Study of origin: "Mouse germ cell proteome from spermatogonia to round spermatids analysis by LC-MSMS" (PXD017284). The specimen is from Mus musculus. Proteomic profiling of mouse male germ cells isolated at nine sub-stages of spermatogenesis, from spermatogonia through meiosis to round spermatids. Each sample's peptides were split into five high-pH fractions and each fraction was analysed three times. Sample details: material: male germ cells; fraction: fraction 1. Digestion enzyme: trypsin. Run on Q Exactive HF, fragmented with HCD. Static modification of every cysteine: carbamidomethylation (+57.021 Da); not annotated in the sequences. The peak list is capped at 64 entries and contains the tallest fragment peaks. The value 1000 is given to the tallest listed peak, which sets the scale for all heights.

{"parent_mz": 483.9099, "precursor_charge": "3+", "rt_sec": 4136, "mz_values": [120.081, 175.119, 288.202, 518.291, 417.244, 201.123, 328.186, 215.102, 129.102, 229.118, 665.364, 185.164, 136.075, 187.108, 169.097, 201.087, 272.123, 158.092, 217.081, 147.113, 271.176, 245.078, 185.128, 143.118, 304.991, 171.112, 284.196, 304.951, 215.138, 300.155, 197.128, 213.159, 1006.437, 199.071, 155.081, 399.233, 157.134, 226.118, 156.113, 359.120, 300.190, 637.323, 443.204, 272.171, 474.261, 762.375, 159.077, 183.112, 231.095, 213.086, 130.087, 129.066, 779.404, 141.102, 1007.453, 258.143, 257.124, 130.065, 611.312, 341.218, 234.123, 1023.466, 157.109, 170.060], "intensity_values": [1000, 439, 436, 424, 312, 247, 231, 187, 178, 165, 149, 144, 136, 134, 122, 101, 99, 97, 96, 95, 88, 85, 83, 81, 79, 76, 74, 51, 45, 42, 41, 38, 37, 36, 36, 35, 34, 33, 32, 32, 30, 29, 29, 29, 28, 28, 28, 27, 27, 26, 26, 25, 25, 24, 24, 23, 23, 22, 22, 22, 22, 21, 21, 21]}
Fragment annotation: y1 (175.119), y2 (288.202), y3 (417.244), y4 (518.291), y5 (665.364), y6 (779.404), y8 (1023.466), b2 (215.102), b3 (328.186), y1-H2O (157.109), y1-NH3 (158.092), y2-NH3 (271.176), y3-H2O (399.233), y6-NH3 (762.375), y8-NH3 (1006.437), a2 (187.108), a3 (300.190), internal-LV-CO (185.164), internal-DL-CO (201.123), internal-TE-H2O (213.086), internal-LV (213.159), internal-DE-CO (217.081), internal-DL (229.118), internal-TE (231.095), internal-DE (245.078), internal-DEN (359.120), immonium F (120.081)
Proposed sequence: VDLVDENFTELR
Reliability: secure
PTMs: none
Chemical formula: C63H100N16O23
Mass error: -4.7 ppm
Explained intensity: 71%
Backbone bonds with an ion: 9 of 11
Protein match: Ubiquitin-conjugating enzyme E2 K (Ube2k, P61087)
Location: 29-40
Order taken from the database: V1-D2, D5-E6